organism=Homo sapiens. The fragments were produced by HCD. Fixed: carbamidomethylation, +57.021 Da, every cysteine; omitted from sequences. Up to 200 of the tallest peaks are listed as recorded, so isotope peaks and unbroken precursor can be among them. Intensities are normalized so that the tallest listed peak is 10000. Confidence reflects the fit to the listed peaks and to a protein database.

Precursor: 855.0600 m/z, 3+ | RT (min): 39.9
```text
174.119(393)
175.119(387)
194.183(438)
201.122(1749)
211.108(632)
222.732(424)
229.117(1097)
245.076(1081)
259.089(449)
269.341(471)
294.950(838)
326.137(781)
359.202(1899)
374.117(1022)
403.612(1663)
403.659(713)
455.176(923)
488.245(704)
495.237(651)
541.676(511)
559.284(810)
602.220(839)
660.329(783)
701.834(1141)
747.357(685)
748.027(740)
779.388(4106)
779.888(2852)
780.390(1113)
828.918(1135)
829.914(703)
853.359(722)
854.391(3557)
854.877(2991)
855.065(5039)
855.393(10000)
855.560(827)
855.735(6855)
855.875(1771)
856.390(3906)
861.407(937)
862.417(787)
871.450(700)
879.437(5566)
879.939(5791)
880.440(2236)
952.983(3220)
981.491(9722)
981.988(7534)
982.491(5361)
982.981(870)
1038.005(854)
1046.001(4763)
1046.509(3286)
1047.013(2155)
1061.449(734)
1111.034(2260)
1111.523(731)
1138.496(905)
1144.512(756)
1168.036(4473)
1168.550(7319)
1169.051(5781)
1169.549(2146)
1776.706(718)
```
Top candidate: EVDEEGFTVRPDVTQNSTAEPSR (prob. 90%)
Modified residues: none
Chemical formula: C106H167N31O43
Precursor mass error: -9.8 ppm
Matched intensity: 70%
Cleavages seen: 15 of 22
Protein: F-BAR domain only protein 1 (FCHO1, O14526)
Matched peaks:
175.12	y1
201.12	a2
211.11	b2-H2O
229.12	b2
245.08	internal DE
259.09	internal EE
326.14	b3-H2O
359.20	y3
374.12	internal DEE
455.18	b4-H2O
488.25	y4
495.24	y9++
559.28	y5
602.22	b5
660.33	y6
747.36	y7
779.39	y14++
779.89	y14++ isotope
780.39	y14++ 2nd isotope
828.92	y15++
855.07	precursor+++
855.39	precursor+++ isotope
855.74	precursor+++ 2nd isotope
861.41	y8
862.42	y8 isotope
879.44	y16++
879.94	y16++ isotope
880.44	y16++ 2nd isotope
952.98	y17++
981.49	y18++
981.99	y18++ isotope
982.49	y18++ 2nd isotope
1046.00	y19++
1046.51	y19++ isotope
1047.01	y19++ 2nd isotope
1144.51	b10-H2O
1168.04	y21++